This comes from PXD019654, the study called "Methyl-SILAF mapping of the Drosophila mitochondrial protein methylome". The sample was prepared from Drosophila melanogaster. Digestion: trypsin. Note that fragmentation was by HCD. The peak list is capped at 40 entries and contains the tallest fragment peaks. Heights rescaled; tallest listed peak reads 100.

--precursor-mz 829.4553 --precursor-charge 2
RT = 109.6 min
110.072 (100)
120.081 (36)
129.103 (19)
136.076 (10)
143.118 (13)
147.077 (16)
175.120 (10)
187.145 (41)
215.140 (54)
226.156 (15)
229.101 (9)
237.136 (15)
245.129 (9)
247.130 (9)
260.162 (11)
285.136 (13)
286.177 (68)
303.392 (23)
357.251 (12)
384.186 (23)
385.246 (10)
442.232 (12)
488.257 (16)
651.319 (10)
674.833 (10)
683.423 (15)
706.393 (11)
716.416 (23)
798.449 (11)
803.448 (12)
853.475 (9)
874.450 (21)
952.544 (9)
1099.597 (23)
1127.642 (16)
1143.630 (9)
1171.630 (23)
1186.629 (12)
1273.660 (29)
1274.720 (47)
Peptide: TLAVSSPKPFVFHVE
Assignment confidence: confident, 99%
Modified residues: none
Theoretical neutral mass: 1656.8875 Da
Precursor error: +5.1 ppm
Explained intensity: 70%
Cleavages seen: 9 of 14
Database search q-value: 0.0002
From protein: Delta(3,5)-Delta(2,4)-dienoyl-CoA isomerase, mitochondrial (Dmel\CG9577, Q9W5W8)
Position in protein: 42-56
Measured neutral mass: 1656.896 Da
Peak identities: 110.072 is imm(H) | 286.177 is b3 | 215.140 is b2 | 1274.720 is b12 | 187.145 is a2 | 120.081 is imm(F) | 1273.660 is y11 | 1099.597 is y9 | 716.416 is int PKPFVF | 384.186 is y3 | 874.450 is y7 | 1127.642 is b11 | 237.136 is int HV | 226.156 is int PK | 285.136 is int FH | 357.251 is a4 | 1186.629 is y10 | 706.393 is b13(2+) | 385.246 is b4 | 247.130 is y2 | 245.129 is int PF